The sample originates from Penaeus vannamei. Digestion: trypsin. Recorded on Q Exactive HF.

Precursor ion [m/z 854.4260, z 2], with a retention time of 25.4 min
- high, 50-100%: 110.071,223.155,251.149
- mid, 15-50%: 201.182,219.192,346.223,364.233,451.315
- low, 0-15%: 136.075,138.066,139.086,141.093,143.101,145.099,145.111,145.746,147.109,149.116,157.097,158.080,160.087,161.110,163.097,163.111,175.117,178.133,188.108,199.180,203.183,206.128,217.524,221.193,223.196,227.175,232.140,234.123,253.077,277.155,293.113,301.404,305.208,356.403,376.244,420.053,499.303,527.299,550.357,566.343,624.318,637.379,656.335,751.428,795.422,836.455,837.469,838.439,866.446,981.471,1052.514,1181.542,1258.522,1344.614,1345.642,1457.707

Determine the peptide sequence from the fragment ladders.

Precursor (2+) at m/z 854.4260: neutral mass 1706.837 Da.

y series (read from the C-terminus; start 19.018, water plus a proton):
y1 451.315: +432.297 = K(+304.21)
y2 566.343: +115.028 = D
y3 637.379: +71.036 = A
y4 751.428: +114.049 = N
y5 866.446: +115.018 = D
y6 981.471: +115.025 = D
y7 1052.514: +71.043 = A
y8 1181.542: +129.028 = E
y9 1344.614: +163.072 = Y
y10 1457.707: +113.093 = L/I
Delta mass, final y ion to intact peptide (MH+): 250.14 = tentatively H + L/I, order unknown

b ladder as read from the N-terminus, with a proton (1.007) as the base:
b2 251.149: +250.142 = tentatively H + L/I, order unknown
b3 364.233: +113.084 = L/I
b4 527.299: +163.066 = Y
b5 656.335: +129.036 = E

Together the steps give [250.142]LYEADDNADK(+304.21), with each open stretch written as its mass. Leu and Ile weigh the same, so both are written L.

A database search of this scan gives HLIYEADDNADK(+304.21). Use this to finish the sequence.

250.142 Da is HL, whose residues add up to 250.143.
The peptide's calculated mass is 1706.842 Da.

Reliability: 99%
Matched peaks: y1 451.315; y2 566.343; y3 637.379; y4 751.428; y5 866.446; y6 981.471; y7 1052.514; y8 1181.542; y9 1344.614; y10 1457.707; b2 251.149; b3 364.233; b4 527.299; b5 656.335; b3-18 346.223; a2 223.155; a4 499.303; internal LI-28 199.180; internal LI 227.175; internal IY 277.155; internal YE 293.113; Imm-H 110.071; Imm-Y 136.075